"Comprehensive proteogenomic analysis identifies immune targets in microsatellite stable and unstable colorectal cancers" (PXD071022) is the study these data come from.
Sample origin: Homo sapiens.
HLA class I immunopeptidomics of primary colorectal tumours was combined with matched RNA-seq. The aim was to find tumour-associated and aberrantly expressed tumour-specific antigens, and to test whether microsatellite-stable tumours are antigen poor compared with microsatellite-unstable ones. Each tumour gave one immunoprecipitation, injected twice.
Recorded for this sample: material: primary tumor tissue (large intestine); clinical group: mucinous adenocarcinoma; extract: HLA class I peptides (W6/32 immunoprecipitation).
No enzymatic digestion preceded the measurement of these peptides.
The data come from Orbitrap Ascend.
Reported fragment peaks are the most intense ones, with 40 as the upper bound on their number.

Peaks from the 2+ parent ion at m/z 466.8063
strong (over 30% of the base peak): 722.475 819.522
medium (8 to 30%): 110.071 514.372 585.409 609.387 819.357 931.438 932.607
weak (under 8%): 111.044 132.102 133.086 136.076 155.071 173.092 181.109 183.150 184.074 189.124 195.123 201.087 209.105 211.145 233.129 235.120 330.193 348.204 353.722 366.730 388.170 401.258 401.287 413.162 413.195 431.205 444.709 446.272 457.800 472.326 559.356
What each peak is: 132.102 [y1 +L], 401.287 [y3 +LR], 514.372 [y4 +I], 585.409 [y5 +A], 722.475 [y6 +H], 819.522 [y7 +P], 211.145 [b2 +LP], 348.204 [b3 +H], 401.258 [b7²⁺], 330.193 [b3-H2O], 183.150 [a2], 457.800 [parent-H2O²⁺], 932.607 [parent], 181.109 [int HA-CO], 209.105 [int HA], 235.120 [int PH], 110.071 [immonium H]
Top candidate: LPHAILRL
Assignment confidence: 98%
Precursor error: +1.4 ppm | Intensity explained: 69% | Measured neutral mass: 931.598 Da